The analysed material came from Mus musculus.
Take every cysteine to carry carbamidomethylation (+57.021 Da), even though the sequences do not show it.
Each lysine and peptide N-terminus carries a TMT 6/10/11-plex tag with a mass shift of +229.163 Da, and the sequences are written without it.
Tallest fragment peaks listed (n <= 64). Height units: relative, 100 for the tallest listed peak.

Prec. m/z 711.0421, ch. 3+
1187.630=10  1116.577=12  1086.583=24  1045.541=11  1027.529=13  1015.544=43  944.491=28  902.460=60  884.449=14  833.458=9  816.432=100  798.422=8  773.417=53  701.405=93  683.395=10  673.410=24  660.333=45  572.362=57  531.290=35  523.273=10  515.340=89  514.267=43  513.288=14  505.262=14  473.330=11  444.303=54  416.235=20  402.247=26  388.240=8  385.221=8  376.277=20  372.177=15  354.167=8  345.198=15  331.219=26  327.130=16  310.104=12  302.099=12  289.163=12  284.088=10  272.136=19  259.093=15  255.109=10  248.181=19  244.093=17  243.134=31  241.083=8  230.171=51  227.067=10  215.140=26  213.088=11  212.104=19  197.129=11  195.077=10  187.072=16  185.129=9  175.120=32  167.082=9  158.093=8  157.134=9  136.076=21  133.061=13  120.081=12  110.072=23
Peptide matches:
1. TLAGEN[+0.9840]QTALEIEELNR 98%
Theoretical neutral mass: 2130.1007 Da; Share of listed intensity explained: 79%; Bond coverage: 16 of 16; Species: Mus musculus; Precursor neutral mass: 2130.104 Da
Explained peaks:
1187.630=10 [y10]  1116.577=12 [b9]  1086.583=24 [y9]  1045.541=11 [b8]  1027.529=13 [b8-H2O]  1015.544=43 [y8]  944.491=28 [b7]  902.460=60 [y7]  884.449=14 [y7-H2O]  833.458=9 [?]  816.432=100 [b6]  798.422=8 [b6-H2O]  773.417=53 [y6]  701.405=93 [b5]  683.395=10 [b5-H2O]  673.410=24 [a5]  660.333=45 [y5]  572.362=57 [b4]  531.290=35 [y4]  523.273=10 [?]  515.340=89 [b3]  514.267=43 [y4-NH3]  513.288=14 [?]  505.262=14 [?]  473.330=11 [?]  444.303=54 [b2]  416.235=20 [?]  402.247=26 [y3]  388.240=8 [?]  385.221=8 [y3-NH3]  376.277=20 [?]  372.177=15 [int(EIE)]  354.167=8 [int(EIE-H2O)]  345.198=15 [?]  331.219=26 [b1]  327.130=16 [?]  310.104=12 [?]  302.099=12 [int(GEN[+0.9840])]  289.163=12 [y2]  284.088=10 [int(GEN[+0.9840]-H2O)]  272.136=19 [y2-NH3]  259.093=15 [int(EE)]  255.109=10 [?]  248.181=19 [?]  244.093=17 [int(N[+0.9840]Q)]  243.134=31 [int(LE)]  241.083=8 [int(EE-H2O)]  230.171=51 [intact tag]  227.067=10 [?]  215.140=26 [int(LE-CO)]  213.088=11 [?]  212.104=19 [?]  197.129=11 [?]  195.077=10 [?]  187.072=16 [int(GE)]  185.129=9 [int(LA)]  175.120=32 [y1]  167.082=9 [?]  158.093=8 [y1-NH3]  157.134=9 [int(LA-CO)]  136.076=21 [?]  133.061=13 [?]  120.081=12 [?]  110.072=23 [?]